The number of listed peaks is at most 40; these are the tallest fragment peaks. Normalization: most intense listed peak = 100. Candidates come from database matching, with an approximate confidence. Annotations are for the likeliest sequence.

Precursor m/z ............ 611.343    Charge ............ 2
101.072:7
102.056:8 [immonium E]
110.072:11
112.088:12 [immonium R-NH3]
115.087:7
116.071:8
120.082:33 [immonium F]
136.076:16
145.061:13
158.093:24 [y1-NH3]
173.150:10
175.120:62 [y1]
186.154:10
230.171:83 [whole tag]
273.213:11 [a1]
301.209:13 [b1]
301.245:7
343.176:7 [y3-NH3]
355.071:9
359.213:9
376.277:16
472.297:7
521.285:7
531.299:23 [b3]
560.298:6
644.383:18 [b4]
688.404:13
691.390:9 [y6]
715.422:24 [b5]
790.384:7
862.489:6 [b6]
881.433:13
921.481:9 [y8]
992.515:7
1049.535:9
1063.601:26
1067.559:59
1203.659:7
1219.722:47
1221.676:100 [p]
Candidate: [+229.1629]-ATEIAFNAR 99%
Molecular formula: C51[13C]4H89N14[15N]O16
Intensity explained: 57%
Backbone bonds with an ion: 6 of 8
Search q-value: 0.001
Protein match: O-linked N-acetylglucosamine transferase OGT (H16_A0376, Q0KEP5)
Taxon: Cupriavidus necator
Neutral mass: 1220.671 Da
Order not fixed by the main ion series: T2-E3, N7-A8

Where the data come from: The sample derives from Cupriavidus necator H16. Sample details: strain: H16; material: cells. For digestion, trypsin was used. Instrument | Q Exactive. The peak lists were processed by MaxQuant, which moves fragments of known charge to their 1+ m/z.